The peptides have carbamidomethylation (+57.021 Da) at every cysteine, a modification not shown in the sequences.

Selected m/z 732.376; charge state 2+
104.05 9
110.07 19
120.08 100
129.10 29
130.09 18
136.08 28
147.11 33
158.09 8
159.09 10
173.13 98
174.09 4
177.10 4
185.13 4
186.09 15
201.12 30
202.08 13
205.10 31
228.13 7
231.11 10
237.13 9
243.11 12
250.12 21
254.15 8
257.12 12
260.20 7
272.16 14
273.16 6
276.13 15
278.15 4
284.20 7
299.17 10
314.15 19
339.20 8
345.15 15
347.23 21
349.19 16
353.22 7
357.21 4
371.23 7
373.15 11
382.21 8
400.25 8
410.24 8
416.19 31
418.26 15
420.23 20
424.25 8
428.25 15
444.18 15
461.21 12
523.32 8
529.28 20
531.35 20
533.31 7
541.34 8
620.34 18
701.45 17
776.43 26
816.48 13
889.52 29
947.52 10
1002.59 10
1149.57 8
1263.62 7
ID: SLNSDMDGILASLK (confidence 99%)
Monoisotopic mass: 1462.7337 Da
Bond coverage: 10 of 13
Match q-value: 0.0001
Residues the ladder does not order: S1-L2, S4-D5, G8-I9
Marked peaks:
- immonium M, 104.05
- y1-H2O, 129.10
- y1-NH3, 130.09
- y1, 147.11
- a2, 173.13
- b2, 201.12
- LAS-H2O internal, 254.15
- y2, 260.20
- LAS internal, 272.16
- GIL internal, 284.20
- y3, 347.23
- y4-H2O, 400.25
- y4, 418.26
- y5, 531.35
- y7, 701.45
- y8, 816.48
- y9, 947.52
- y11, 1149.57
- y12, 1263.62

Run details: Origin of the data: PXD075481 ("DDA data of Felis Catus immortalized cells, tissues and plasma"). Origin (species): Felis catus. Experimental condition: material: brain tissue; health: healthy. Enzyme used for proteolysis: trypsin. Instrument: Q Exactive HF (fragmentation by HCD).